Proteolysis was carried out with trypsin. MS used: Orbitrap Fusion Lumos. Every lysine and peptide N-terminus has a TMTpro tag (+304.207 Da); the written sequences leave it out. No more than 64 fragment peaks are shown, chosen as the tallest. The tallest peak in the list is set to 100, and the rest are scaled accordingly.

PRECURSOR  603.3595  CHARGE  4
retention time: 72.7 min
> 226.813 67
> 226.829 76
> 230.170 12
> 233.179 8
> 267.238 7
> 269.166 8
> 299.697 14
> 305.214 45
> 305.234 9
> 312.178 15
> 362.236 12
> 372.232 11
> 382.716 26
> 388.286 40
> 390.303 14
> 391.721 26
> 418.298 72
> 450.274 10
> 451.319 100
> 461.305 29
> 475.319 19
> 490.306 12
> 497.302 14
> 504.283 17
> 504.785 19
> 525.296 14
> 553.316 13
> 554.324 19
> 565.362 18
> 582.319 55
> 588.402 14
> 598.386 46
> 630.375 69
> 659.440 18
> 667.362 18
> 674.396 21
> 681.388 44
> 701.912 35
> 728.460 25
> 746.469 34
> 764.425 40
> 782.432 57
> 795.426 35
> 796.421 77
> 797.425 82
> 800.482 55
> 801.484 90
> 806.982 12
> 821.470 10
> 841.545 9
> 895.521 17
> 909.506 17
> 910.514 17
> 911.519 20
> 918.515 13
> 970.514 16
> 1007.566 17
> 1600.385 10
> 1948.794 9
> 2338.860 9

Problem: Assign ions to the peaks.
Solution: 451.319 -> y1, 598.386 -> y2, 299.697 -> y2++, 970.514 -> y6, 701.912 -> y7++, 362.236 -> b1, 525.296 -> b2, 582.319 -> b3, 681.388 -> b4, 782.432 -> b5, 895.521 -> b6, 806.982 -> b10++, 764.425 -> b5-H2O, 497.302 -> a2, 554.324 -> a3, 305.214 -> intact tag

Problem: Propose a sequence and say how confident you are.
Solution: GYGVTIIKGDAEFK
Chance of being right: 0.99
Probable co-eluting peptide: LPDLGPIGANGLAHR, charge 3, m/z 602.35; its peaks: 312.178 -> y2, 553.316 -> y5, 630.375 -> b3, 667.362 -> y6, 795.426 -> y8, 800.482 -> b5